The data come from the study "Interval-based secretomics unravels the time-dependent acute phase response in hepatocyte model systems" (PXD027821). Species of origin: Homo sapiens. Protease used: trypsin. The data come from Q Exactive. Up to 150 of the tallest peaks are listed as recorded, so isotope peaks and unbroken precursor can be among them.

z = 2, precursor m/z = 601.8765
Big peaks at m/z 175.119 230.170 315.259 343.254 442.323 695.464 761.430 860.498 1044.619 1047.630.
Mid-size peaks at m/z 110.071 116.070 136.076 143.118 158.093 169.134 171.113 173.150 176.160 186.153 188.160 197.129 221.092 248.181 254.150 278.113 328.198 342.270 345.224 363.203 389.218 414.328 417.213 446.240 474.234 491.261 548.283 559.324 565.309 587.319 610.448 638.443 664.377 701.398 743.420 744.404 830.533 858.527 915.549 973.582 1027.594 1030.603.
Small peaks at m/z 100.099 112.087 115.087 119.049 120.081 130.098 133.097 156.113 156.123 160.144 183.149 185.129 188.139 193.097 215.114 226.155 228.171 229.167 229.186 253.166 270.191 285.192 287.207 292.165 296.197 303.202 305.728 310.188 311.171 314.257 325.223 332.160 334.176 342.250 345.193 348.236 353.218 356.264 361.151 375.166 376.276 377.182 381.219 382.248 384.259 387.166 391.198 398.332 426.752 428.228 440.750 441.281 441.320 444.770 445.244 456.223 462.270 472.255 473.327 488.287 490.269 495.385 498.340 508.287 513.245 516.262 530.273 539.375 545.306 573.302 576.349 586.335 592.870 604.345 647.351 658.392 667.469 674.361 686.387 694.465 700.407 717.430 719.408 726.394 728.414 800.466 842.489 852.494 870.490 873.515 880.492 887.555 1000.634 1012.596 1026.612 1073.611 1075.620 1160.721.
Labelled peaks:
m/z 112.087: imm R-NH3
m/z 136.076: imm Y
m/z 143.118: GI-CO internal
m/z 158.093: y1-NH3
m/z 169.134: VP-CO internal
m/z 171.113: GI internal
m/z 175.119: y1
m/z 193.097: GY-CO internal
m/z 197.129: VP internal
m/z 221.092: GY internal
m/z 230.170: cleaved tag
m/z 254.150: PVG internal
m/z 270.191: y2-H2O
m/z 278.113: GYG internal
m/z 296.197: VPV internal
m/z 315.259: a1
m/z 328.198: y3-NH3
m/z 334.176: YGI internal
m/z 343.254: b1
m/z 345.224: y3
m/z 353.218: VPVG internal
m/z 377.182: VGYG internal
m/z 381.219: y7++
m/z 391.198: GYGI internal
m/z 414.328: a2
m/z 417.213: PVGY internal
m/z 442.323: b2
m/z 474.234: PVGYG internal
m/z 491.261: y4-NH3
m/z 508.287: y4
m/z 539.375: b3
m/z 548.283: y5-NH3
m/z 565.309: y5
m/z 587.319: PVGYGI internal
m/z 592.870: p-H2O++
m/z 610.448: a4
m/z 638.443: b4
m/z 647.351: y6-NH3
m/z 664.377: y6
m/z 667.469: a5
m/z 695.464: b5
m/z 744.404: y7-NH3
m/z 761.430: y7
m/z 830.533: a6
m/z 858.527: b6
m/z 860.498: y8
m/z 887.555: a7
m/z 915.549: b7
Assignment: [TMT6plex]-LVPVGYGIR
Estimated confidence: secure
Lower-ranked matches: -
PTMs: a TMT 6/10/11-plex tag on the N-terminus | Elemental formula: C54[13C]4H96N13[15N]O13 | Share of listed intensity explained: 71% | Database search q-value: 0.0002 | From protein: Elongation factor 1-delta (EEF1D, P29692) | Taxon: Homo sapiens | Measured neutral mass: 1201.738 Da | Order not fixed by the main ion series: none